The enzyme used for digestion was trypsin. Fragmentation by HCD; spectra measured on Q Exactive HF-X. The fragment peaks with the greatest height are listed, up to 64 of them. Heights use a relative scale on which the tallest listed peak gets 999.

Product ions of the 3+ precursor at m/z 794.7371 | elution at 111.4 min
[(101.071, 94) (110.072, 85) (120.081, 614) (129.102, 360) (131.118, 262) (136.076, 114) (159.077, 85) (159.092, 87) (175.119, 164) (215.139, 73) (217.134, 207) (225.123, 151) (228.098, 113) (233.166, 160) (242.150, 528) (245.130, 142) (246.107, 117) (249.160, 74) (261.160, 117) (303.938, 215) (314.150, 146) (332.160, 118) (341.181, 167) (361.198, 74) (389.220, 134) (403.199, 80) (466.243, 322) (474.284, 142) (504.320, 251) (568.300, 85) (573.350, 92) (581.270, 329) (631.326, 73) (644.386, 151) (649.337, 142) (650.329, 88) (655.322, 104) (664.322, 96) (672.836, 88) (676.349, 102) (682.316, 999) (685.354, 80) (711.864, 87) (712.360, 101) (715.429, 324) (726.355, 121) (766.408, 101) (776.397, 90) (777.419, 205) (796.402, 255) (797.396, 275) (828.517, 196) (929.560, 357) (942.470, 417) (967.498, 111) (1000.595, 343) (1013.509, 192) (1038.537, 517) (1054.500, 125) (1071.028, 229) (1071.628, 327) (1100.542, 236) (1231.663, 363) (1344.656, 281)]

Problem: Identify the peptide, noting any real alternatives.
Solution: LQFLQEHAAPFSAFLTDSFGR 99%

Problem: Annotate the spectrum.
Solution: 101.071 is imm. Q, 110.072 is imm. H, 120.081 is imm. F, 175.119 is y1, 215.139 is internal-LT, 217.134 is internal-PF-CO, 225.123 is b2-NH3, 233.166 is internal-FL-CO, 242.150 is b2, 245.130 is internal-PF, 261.160 is internal-FL, 314.150 is internal-PFS-H2O, 332.160 is internal-PFS, 389.220 is b3, 403.199 is internal-APFS, 466.243 is y4, 568.300 is b10++, 581.270 is y5, 664.322 is y12-NH3++, 672.836 is y12++, 676.349 is b12-H2O++, 682.316 is y6, 685.354 is b12++, 711.864 is b13-H2O++, 712.360 is b13-NH3++, 942.470 is y8, 967.498 is b8, 1013.509 is y9, 1038.537 is b9, 1071.028 is y19++, 1100.542 is y10, 1344.656 is y12
Probable co-eluting peptide: SASLC(cam)AATLAAVLWR, 2+, precursor 795.43. Ions: 159.077 is b2, 246.107 is b3, 361.198 is y2, 474.284 is y3, 573.350 is y4, 644.386 is y5, 715.429 is y6, 828.517 is y7, 929.560 is y8, 1000.595 is y9, 1071.628 is y10, 1231.663 is y11